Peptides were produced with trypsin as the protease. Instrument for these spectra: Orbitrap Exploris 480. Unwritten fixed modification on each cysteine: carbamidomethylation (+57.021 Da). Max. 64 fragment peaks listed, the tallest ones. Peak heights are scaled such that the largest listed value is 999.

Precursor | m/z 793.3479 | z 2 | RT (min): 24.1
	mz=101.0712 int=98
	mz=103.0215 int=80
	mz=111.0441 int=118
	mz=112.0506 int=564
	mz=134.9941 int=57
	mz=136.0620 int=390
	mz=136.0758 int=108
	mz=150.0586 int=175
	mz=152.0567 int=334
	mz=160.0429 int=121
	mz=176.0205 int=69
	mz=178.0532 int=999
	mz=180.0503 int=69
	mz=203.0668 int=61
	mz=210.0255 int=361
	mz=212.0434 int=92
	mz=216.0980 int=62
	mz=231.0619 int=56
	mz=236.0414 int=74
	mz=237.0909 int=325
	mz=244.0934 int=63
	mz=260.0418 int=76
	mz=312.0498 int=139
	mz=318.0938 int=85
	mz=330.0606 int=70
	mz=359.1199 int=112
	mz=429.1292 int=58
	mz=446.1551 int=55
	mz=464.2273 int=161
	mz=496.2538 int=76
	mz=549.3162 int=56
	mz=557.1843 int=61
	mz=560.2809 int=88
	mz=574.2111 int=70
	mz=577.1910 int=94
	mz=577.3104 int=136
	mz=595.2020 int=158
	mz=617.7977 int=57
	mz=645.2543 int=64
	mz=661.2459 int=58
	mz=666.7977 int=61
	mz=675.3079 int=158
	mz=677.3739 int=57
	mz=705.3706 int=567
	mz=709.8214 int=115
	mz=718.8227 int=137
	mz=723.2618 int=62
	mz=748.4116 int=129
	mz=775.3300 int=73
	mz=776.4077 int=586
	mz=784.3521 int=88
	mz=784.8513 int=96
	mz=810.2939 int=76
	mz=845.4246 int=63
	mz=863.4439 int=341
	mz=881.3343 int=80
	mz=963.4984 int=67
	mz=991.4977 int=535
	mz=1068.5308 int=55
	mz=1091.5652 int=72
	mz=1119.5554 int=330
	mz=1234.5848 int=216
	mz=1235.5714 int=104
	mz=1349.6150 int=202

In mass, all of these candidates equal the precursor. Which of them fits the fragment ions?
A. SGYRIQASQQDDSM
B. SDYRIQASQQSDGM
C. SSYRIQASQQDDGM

Choice A (SGYRIQASQQDDSM).

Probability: 99%
Fragment annotation:
776.4077 b7+
705.3706 b6+
991.4977 b9+
863.4439 b8+
1119.5554 b10+
237.0909 y2+
1234.5848 b11+
1349.6150 b12+
150.0586 y1+
464.2273 b4+
675.3079 b12++
595.2020 y5+
718.8227 b13++
577.3104 b5+
748.4116 a7+
709.8214 b13-H2O++
359.1199 QDD internal
136.0758 immonium Y
101.0712 immonium Q
784.8513 prec-H2O++ M+1
577.1910 y5-H2O+
784.3521 prec-H2O++
560.2809 b10++
318.0938 DDS internal
881.3343 y8+
810.2939 y7+
496.2538 b9++
1091.5652 a10+
963.4984 a9+
244.0934 QD internal
845.4246 b8-H2O+
216.0980 SQ internal
723.2618 y6+
203.0668 DS internal
666.7977 b12-NH3++
677.3739 a6+
617.7977 b11++
231.0619 DD internal
549.3162 a5+
446.1551 QDDS internal